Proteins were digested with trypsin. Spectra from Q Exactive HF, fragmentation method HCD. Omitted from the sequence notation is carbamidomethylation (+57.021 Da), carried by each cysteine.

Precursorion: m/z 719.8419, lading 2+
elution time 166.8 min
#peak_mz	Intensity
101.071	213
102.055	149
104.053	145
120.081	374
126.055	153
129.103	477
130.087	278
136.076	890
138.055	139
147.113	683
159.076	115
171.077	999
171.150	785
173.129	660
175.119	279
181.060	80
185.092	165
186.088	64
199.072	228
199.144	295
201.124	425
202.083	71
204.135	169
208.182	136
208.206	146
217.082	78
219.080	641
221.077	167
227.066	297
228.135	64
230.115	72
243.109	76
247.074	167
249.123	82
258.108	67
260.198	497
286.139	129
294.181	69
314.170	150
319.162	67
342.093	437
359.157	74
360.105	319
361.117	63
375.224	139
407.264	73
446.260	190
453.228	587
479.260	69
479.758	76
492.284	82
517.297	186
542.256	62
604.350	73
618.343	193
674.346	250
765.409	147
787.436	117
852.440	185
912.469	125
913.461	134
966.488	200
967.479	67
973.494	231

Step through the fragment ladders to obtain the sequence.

The precursor at m/z 719.8419, charge 2+, has a neutral mass of 1437.669 Da.

y ions read from the C-terminal end; the starting point is water plus a proton (19.018):
y1 147.113: +128.095 = K
y2 260.198: +113.085 = L/I
y3 375.224: +115.026 = D
y4 446.260: +71.036 = A
y5 517.297: +71.037 = A
y6 618.343: +101.046 = T
y7 765.409: +147.066 = F
y8 852.440: +87.031 = S
y9 966.488: +114.048 = N
Delta mass, final y ion to intact peptide (MH+): 472.19 = unidentified residues

So far the sequence reads <gap 472.19>NSFTAADLK, with masses in place of the unread parts. Mass does not tell L from I, so L stands for either.

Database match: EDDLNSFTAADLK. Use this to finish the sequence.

EDDL weighs 472.181, for the gap of 472.19.
Whole peptide: calculated 1437.662 Da, measured 1437.669.

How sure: 99%
Fragment ions: 102.055 (a1), 120.081 (imm. F), 129.103 (y1-H2O), 130.087 (y1-NH3), 147.113 (y1), 217.082 (a2), 227.066 (b2-H2O), 258.108 (int AAD), 260.198 (y2), 342.093 (b3-H2O), 359.157 (int TAAD), 360.105 (b3), 375.224 (y3), 446.260 (y4), 517.297 (y5), 618.343 (y6), 765.409 (y7), 852.440 (y8), 966.488 (y9)